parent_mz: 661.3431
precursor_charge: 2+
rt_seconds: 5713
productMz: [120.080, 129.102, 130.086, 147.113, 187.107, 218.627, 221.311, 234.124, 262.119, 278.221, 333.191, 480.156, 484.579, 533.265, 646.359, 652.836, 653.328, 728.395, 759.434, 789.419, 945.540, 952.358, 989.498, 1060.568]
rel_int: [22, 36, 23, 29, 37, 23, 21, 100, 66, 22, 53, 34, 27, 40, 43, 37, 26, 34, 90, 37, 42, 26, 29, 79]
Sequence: NFDK(cm)ILAEWK - 75%
Fragment ions:
| m/z | ion |
|---|---|
| 234.124 | a2 |
| 759.434 | y6 |
| 1060.568 | y8 |
| 262.119 | b2 |
| 333.191 | y2 |
| 646.359 | y5 |
| 945.540 | y7 |
| 533.265 | y4 |
| 789.419 | b6 |
| 652.836 | p-NH3^2+ |
| 129.102 | y1-H2O |
| 989.498 | b8 |
| 147.113 | y1 |
| 130.086 | y1-NH3 |
| 120.080 | Imm-F |

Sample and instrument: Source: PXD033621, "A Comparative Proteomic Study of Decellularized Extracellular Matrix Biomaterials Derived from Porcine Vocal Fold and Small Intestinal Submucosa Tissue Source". Biological source: Sus scrofa. Conditions of this sample: material: vocal fold; treatment: native (not decellularized). Peptides were produced with trypsin as the protease. Spectra were acquired on Orbitrap Fusion.